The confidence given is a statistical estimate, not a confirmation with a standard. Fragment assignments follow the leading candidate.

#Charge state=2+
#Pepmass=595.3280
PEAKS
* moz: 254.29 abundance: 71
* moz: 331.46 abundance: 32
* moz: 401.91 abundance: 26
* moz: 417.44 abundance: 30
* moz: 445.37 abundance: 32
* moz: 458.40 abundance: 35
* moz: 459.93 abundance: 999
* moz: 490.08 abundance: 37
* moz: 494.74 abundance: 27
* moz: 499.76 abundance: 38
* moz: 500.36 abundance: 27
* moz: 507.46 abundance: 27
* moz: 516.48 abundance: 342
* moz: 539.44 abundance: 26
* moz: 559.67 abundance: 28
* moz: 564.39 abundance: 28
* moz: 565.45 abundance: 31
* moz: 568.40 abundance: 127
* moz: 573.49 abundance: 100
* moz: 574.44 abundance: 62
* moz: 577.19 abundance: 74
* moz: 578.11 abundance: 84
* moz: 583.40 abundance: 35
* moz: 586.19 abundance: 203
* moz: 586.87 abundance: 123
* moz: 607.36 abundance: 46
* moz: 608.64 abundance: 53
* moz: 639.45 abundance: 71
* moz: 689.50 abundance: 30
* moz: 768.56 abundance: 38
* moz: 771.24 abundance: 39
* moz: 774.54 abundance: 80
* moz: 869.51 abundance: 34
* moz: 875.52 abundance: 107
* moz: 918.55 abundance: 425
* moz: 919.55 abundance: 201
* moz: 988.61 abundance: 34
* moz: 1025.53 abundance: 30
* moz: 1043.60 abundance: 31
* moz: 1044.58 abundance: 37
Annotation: 331.46 y3 +AIK | 607.36 y5 +EM[+15.9949] | 918.55 y8 +PTI | 459.93 y8++ | 516.48 y9++ +L | 583.40 b6 | 1043.60 b10 | 254.29 b3-H2O | 565.45 b6-H2O | 1025.53 b10-H2O | 586.19 parent-H2O++ | 919.55 y8 13C
Top hit: ASLPTIEM[+15.9949]AIK
P(correct): 99%
Mods: oxidation on M8
Formula: C52H92N12O17S
Theoretical neutral mass: 1188.6424 Da
Explained intensity: 63%
Precursor neutral mass: 1188.641 Da

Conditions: Organisms in this study: Bathymodiolus thermophilus and Bathymodiolus azoricus. Sample conditions: material: gill tissue. Proteolysis was carried out with trypsin. The fragment scans are low resolution (about ±0.5 m/z).